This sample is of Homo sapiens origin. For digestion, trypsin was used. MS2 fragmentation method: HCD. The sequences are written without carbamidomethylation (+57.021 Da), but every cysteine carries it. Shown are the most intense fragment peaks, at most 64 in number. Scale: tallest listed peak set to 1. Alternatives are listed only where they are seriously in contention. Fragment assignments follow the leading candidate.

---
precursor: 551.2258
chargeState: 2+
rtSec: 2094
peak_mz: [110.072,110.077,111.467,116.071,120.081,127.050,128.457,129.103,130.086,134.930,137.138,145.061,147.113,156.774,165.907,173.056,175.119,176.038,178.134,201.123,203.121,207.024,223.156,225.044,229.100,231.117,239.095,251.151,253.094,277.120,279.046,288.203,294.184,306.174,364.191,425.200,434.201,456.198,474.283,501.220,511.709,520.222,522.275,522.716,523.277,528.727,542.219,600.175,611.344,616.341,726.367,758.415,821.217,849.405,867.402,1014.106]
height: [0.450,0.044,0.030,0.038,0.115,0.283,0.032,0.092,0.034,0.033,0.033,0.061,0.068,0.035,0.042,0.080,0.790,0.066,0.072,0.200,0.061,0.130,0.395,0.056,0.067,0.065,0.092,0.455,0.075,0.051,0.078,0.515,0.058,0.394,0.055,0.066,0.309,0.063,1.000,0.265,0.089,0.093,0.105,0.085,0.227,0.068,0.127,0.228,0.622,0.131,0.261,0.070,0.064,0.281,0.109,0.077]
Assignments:
175.119,y1
288.203,y2
474.283,y3
611.344,y4
306.174,y4(2+)
726.367,y5
501.220,y7(2+)
542.219,p-18(2+)
253.094,DH internal
110.072,imm H
Putative peptide: [Carbamyl]-GDCDHWLR
Posterior probability: 0.90
Modifications: carbamylation on the N-terminus
Chemical formula: C45H64N16O15S
Calculated monoisotopic mass: 1100.4458 Da
Precursor mass error: -7.9 ppm
Explained intensity: 47%
Bonds covered: 6 of 7
Protein: Retinoic acid early transcript 1E (RAET1E, Q8TD07)
Taxon: Homo sapiens
Neutral mass: 1100.437 Da
Residues the ladder does not order: D2-C3